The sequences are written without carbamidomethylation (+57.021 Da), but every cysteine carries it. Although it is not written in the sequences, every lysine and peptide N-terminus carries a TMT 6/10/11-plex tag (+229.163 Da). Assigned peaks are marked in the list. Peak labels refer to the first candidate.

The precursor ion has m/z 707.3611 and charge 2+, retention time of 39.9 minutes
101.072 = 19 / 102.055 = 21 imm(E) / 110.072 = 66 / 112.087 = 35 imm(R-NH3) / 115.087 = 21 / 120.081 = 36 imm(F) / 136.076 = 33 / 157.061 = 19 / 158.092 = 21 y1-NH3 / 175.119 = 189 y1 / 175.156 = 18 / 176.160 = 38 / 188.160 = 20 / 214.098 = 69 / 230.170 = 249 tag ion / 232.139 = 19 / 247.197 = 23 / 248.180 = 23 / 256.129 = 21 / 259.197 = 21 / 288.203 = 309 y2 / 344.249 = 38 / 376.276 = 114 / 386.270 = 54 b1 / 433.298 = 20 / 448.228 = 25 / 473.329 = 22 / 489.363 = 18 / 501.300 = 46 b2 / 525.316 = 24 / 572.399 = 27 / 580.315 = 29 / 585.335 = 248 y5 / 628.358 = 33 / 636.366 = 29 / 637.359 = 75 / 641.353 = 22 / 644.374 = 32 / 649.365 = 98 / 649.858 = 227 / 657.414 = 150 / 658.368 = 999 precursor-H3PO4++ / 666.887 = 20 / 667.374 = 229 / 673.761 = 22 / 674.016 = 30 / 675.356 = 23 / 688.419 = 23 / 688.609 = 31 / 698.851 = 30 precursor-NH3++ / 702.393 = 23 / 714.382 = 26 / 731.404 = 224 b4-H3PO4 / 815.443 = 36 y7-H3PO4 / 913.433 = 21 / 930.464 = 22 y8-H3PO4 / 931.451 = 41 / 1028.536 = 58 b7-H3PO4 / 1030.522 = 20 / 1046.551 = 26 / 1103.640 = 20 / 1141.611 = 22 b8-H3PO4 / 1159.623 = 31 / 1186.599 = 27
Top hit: RDFT(ph)PAELR
Confidence: 98%
Other possibilities: n/a
Precursor mass error: +4.3 ppm | Explained intensity: 56% | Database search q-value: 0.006 | From protein: Membrane-associated progesterone receptor component 1 (Pgrmc1, O55022) | Location: 71-79 | Neutral mass: 1412.708 Da | Stretches of unproven order: F3-T4, P5-E7

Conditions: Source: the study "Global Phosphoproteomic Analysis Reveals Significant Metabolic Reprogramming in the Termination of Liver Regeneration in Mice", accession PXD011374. The biological source of the sample is Mus musculus. Proteins were subjected to digestion with trypsin. Note that the data were acquired on Q Exactive Plus with HCD fragmentation.